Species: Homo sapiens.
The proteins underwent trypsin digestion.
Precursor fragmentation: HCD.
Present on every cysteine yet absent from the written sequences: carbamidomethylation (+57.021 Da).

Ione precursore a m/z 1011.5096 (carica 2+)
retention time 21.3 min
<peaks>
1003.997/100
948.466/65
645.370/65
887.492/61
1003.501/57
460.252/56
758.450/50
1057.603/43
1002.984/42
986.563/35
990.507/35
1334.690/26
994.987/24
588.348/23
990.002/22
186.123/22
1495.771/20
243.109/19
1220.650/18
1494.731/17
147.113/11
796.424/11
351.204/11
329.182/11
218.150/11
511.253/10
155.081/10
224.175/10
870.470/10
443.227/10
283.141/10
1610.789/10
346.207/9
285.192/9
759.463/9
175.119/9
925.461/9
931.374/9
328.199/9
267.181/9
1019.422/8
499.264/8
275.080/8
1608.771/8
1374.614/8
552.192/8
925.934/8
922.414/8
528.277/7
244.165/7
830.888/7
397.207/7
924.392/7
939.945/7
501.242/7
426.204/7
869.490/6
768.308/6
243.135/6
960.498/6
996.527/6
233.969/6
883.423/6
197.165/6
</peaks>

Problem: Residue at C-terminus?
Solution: The residue is lysine (K).

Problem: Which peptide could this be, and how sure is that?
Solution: (+43.01)-KLENCNYAVELGKNQAK, confident

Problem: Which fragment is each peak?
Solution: 147.113 [y1 +K] | 218.150 [y2 +A] | 346.207 [y3 +Q] | 460.252 [y4 +N] | 588.348 [y5 +K] | 645.370 [y6 +G] | 758.450 [y7 +L] | 887.492 [y8 +E] | 986.563 [y9 +V] | 1057.603 [y10 +A] | 1220.650 [y11 +Y] | 1334.690 [y12 +N] | 1494.731 [y13 +C] | 1608.771 [y14 +N] | 285.192 [b2 +(+43.01)-KL] | 528.277 [b4 +EN] | 328.199 [y3-H2O] | 329.182 [y3-NH3] | 443.227 [y4-NH3] | 869.490 [y8-H2O] | 870.470 [y8-NH3] | 267.181 [b2-H2O] | 397.207 [b3-NH3] | 511.253 [b4-NH3] | 1019.422 [b8-NH3] | 1002.984 [parent-NH3²⁺] | 186.123 [int(GK)] | 243.109 [int(NQ)] | 243.135 [int(LE)] | 275.080 [int(NC)]